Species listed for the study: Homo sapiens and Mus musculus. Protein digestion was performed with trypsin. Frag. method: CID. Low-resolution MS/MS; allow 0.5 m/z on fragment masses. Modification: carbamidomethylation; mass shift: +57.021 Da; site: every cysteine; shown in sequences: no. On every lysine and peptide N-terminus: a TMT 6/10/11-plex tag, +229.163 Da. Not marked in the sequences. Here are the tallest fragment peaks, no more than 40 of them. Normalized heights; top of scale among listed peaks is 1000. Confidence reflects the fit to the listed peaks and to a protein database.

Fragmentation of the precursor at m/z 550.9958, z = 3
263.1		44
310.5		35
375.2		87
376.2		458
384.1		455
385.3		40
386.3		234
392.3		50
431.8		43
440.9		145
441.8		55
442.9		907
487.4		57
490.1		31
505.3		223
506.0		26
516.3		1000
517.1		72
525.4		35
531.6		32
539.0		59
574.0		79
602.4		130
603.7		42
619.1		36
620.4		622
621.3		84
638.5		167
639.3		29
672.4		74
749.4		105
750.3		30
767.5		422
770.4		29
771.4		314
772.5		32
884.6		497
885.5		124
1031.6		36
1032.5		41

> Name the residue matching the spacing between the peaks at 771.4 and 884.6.
The distance between the peaks is 113.2, which fits the residue mass of leucine or isoleucine (L/I), 113.1.

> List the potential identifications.
EVLLSLFDEK
Match probability: 0.99

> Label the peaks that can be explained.
376.2 = y1 | 384.1 = y4(2+) | 386.3 = b5(2+) | 431.8 = y5-18(2+) | 440.9 = y5(2+) | 442.9 = b6(2+) | 487.4 = y2-18 | 505.3 = y2 | 516.3 = b7(2+) | 574.0 = b8(2+) | 602.4 = y3-18 | 620.4 = y3 | 621.3 = y3 iso1 | 638.5 = b9(2+) | 749.4 = y4-18 | 750.3 = y4-18 iso1 | 767.5 = y4 | 771.4 = b5 | 772.5 = b5 iso1 | 884.6 = b6 | 885.5 = b6 iso1 | 1031.6 = b7

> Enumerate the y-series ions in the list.
y1, y2, y3, y4 and y5.

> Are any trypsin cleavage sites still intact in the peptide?
No, none.

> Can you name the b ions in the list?
b5, b6, b7, b8 and b9.

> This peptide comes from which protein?
Tryptophan 2,3-dioxygenase (TDO2, P48775, Homo sapiens), residues 262 to 271.